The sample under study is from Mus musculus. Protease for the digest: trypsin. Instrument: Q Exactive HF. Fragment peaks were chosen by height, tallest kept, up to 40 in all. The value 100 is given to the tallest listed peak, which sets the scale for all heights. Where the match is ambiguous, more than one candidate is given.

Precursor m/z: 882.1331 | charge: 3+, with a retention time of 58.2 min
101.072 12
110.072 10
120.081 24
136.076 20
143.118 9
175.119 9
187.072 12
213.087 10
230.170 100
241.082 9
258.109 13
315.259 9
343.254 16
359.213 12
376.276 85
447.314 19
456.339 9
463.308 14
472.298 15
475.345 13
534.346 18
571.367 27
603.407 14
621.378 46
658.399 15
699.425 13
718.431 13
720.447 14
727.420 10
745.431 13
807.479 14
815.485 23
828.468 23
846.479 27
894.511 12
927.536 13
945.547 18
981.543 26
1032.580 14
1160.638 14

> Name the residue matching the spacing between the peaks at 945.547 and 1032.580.
Gap 87.033: serine (S), residue mass 87.032.

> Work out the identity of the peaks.
Q immonium = 101.072; tag ion = 230.170; internal QE = 258.109; b_1 = 359.213; y_1 = 376.276; y_2 = 447.314; b_2 = 472.298; y_3 = 534.346; b_3 = 571.367; y_4 = 621.378; b_4 = 658.399; y_5 = 720.447; b_5-H2O = 727.420; b_5 = 745.431; y_6 = 807.479; b_6-H2O = 828.468; b_6 = 846.479; y_7 = 894.511; b_7-H2O = 927.536; b_7 = 945.547; y_8 = 981.543; b_8 = 1032.580; b_10 = 1160.638

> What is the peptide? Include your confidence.
[+229.1629]-ELVSSTVSGAQEM[+15.9949]VSSSVSSAK[+229.1629] (high, 99%)

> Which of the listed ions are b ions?
b1, b2, b3, b4, b5, b6, b7, b8 and b10.